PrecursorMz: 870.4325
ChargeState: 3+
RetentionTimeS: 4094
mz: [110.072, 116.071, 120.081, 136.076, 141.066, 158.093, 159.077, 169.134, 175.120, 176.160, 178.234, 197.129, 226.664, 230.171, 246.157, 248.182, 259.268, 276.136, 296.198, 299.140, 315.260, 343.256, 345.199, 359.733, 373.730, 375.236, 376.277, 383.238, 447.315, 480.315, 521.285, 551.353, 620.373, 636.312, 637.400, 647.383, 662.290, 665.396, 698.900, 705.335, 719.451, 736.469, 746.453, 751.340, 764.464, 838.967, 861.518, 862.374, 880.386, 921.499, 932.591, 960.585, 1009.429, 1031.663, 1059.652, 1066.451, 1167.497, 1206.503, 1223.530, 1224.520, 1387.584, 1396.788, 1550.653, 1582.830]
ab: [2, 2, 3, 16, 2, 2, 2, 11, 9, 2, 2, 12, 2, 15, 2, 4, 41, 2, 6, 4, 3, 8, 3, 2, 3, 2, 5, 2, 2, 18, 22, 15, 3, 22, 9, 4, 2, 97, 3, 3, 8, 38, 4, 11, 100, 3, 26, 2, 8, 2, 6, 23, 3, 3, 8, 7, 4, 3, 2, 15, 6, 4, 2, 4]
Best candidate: (+229.16)-IHANVPVVYYGTGEEN(+0.98)DFQAR, 0.99
Calculated monoisotopic mass: 2608.2761 Da
Precursor mass error: -0.2 ppm
Intensity explained: 84%
Order not shown by the fragments: F18-Q19
What each peak is: 175.120 -> y(1), 246.157 -> y(2), 521.285 -> y(4), 636.312 -> y(5), 751.340 -> y(6), 880.386 -> y(7), 1009.429 -> y(8), 1066.451 -> y(9), 1167.497 -> y(10), 1224.520 -> y(11), 1387.584 -> y(12), 1550.653 -> y(13), 343.256 -> b(1), 480.315 -> b(2), 551.353 -> b(3), 665.396 -> b(4), 764.464 -> b(5), 861.518 -> b(6), 960.585 -> b(7), 1059.652 -> b(8), 158.093 -> y(1)-NH3, 862.374 -> y(7)-H2O, 1206.503 -> y(11)-H2O, 647.383 -> b(4)-H2O, 746.453 -> b(5)-H2O, 373.730 -> b(5)-H2O^2+, 315.260 -> a(1), 637.400 -> a(4), 736.469 -> a(5), 932.591 -> a(7), 1031.663 -> a(8), 141.066 -> internal GT-H2O, 159.077 -> internal GT, 169.134 -> internal VP-CO, 197.129 -> internal VP, 276.136 -> internal FQ, 296.198 -> internal VPV, 110.072 -> immonium H, 120.081 -> immonium F, 136.076 -> immonium Y, 230.171 -> whole tag

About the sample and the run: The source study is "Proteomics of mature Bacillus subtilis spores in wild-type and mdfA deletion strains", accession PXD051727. This one is from Bacillus subtilis PY79. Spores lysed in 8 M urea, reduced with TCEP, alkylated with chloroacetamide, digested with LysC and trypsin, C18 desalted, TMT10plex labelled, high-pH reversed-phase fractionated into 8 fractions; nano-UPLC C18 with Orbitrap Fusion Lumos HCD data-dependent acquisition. The sample: strain: PY79; material: mature spores; extract: high pH reversed-phase peptide fraction; fraction: 3. The protease here was trypsin.